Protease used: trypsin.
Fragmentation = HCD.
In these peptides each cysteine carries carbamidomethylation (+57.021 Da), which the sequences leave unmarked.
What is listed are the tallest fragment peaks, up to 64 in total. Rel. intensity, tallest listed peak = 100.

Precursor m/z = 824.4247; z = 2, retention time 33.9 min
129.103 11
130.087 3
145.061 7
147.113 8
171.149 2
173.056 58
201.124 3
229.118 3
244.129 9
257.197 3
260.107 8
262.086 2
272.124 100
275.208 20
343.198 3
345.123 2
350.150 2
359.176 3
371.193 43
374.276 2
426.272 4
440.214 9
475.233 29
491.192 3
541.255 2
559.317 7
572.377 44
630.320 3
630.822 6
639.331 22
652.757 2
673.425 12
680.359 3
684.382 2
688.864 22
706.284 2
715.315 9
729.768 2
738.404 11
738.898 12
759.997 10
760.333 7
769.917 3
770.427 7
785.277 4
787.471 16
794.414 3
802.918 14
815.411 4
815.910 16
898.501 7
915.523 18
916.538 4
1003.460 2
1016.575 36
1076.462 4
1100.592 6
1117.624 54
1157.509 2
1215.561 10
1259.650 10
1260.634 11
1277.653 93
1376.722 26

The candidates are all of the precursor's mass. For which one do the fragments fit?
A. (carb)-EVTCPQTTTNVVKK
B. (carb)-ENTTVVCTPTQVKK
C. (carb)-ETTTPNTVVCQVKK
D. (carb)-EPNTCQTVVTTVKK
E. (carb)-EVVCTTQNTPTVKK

E, namely (carb)-EVVCTTQNTPTVKK. b and y ion matches: 8 for A, 5 for B, 5 for C, 5 for D and 19 for E.

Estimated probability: 0.99
Fragment ions: 272.124: b2, 1277.653: y11, 173.056: b1, 1117.624: y10, 572.377: y5, 371.193: b3, 1016.575: y9, 1376.722: y12, 639.331: y11++, 688.864: y12++, 275.208: y2, 915.523: y8, 787.471: y7, 815.910: p-NH3++, 673.425: y6, 129.103: y1-H2O, 1260.634: y11-NH3, 738.404: y13++, 1259.650: y11-H2O, 244.129: a2, 715.315: b6-H2O, 147.113: y1, 260.107: int(VC), 145.061: a1, 559.317: y10++, 898.501: y8-NH3, 630.822: y11-NH3++, 1100.592: y10-NH3, 426.272: int(PTVK), 1076.462: b9, 815.411: p-H2O++, 130.087: y1-NH3, 343.198: a3, 491.192: int(CTTQ), 630.320: y11-H2O++, 359.176: int(VVC), 201.124: int(TV), 257.197: y2-H2O, 262.086: int(CT), 374.276: y3